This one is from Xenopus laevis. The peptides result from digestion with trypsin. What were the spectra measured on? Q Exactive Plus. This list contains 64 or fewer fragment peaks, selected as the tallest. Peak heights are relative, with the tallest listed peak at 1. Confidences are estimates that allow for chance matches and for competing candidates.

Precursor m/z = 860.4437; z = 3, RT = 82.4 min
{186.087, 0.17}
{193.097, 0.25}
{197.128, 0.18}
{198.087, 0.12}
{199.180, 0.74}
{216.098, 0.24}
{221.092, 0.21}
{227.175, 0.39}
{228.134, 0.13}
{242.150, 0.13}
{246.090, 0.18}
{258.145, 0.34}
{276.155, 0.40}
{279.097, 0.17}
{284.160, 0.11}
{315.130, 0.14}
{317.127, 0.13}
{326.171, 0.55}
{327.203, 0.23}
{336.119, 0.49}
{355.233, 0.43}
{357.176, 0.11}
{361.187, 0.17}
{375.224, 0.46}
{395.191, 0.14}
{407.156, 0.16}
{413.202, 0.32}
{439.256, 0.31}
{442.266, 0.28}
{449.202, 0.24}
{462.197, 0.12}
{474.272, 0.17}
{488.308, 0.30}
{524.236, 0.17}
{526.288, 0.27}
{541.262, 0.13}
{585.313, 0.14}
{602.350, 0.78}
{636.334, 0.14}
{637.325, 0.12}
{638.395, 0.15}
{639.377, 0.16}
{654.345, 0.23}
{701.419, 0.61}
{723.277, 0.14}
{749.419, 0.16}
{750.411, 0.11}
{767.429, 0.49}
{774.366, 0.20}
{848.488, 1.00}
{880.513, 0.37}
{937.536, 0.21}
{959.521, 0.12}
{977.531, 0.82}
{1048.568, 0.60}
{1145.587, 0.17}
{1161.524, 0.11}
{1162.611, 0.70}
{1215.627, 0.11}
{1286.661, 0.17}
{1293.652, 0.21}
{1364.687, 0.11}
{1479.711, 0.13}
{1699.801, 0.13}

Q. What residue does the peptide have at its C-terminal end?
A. K, that is, lysine.

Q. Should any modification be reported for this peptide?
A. No modification to report.

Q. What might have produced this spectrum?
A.
1. IIQSPVEIGYDAMNAEFVNLVEK: 99%

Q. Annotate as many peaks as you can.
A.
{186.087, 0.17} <int NA>
{193.097, 0.25} <int GY-CO>
{197.128, 0.18} <int PV>
{198.087, 0.12} <int QS-H2O>
{199.180, 0.74} <a2>
{216.098, 0.24} <int QS>
{221.092, 0.21} <int GY>
{227.175, 0.39} <b2>
{228.134, 0.13} <int NL>
{242.150, 0.13} <int IQ>
{246.090, 0.18} <int MN>
{258.145, 0.34} <y2-H2O>
{276.155, 0.40} <y2>
{279.097, 0.17} <int YD>
{284.160, 0.11} <int SPV>
{315.130, 0.14} <int NAE>
{317.127, 0.13} <int AMN>
{326.171, 0.55} <int PVE>
{327.203, 0.23} <int VNL>
{336.119, 0.49} <int GYD>
{355.233, 0.43} <b3>
{357.176, 0.11} <?>
{361.187, 0.17} <int FVN>
{375.224, 0.46} <y3>
{395.191, 0.14} <?>
{407.156, 0.16} <int GYDA>
{413.202, 0.32} <int SPVE>
{439.256, 0.31} <int PVEI>
{442.266, 0.28} <b4>
{449.202, 0.24} <int IGYD>
{462.197, 0.12} <int NAEF>
{474.272, 0.17} <int FVNL>
{488.308, 0.30} <y4>
{524.236, 0.17} <?>
{526.288, 0.27} <?>
{541.262, 0.13} <?>
{585.313, 0.14} <?>
{602.350, 0.78} <y5>
{636.334, 0.14} <?>
{637.325, 0.12} <?>
{638.395, 0.15} <?>
{639.377, 0.16} <?>
{654.345, 0.23} <?>
{701.419, 0.61} <y6>
{723.277, 0.14} <?>
{749.419, 0.16} <b7-H2O>
{750.411, 0.11} <?>
{767.429, 0.49} <b7>
{774.366, 0.20} <?>
{848.488, 1.00} <y7>
{880.513, 0.37} <b8>
{937.536, 0.21} <b9>
{959.521, 0.12} <y8-H2O>
{977.531, 0.82} <y8>
{1048.568, 0.60} <y9>
{1145.587, 0.17} <y10-NH3>
{1161.524, 0.11} <?>
{1162.611, 0.70} <y10>
{1215.627, 0.11} <b11>
{1286.661, 0.17} <b12>
{1293.652, 0.21} <y11>
{1364.687, 0.11} <y12>
{1479.711, 0.13} <y13>
{1699.801, 0.13} <y15>